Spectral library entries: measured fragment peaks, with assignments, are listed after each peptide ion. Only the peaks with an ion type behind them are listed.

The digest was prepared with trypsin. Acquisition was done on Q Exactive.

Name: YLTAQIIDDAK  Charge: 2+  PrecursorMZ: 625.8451
-----
x: 129.105, y: 18, annotation: y1-H2O;
x: 136.080, y: 100, annotation: a1;
x: 147.118, y: 15, annotation: y1;
x: 201.128, y: 14, annotation: y2-NH3;
x: 249.164, y: 90, annotation: a2;
x: 277.160, y: 83, annotation: b2;
x: 329.189, y: 19, annotation: y6-NH3 2+;
x: 333.185, y: 17, annotation: y3;
x: 360.195, y: 20, annotation: b3-H2O;
x: 559.302, y: 11, annotation: b5-H2O;
x: 561.295, y: 72, annotation: y5;
x: 674.381, y: 20, annotation: y6;
x: 873.476, y: 33, annotation: y8;
x: 974.529, y: 33, annotation: y9
-----
Match confidence: confident, 99%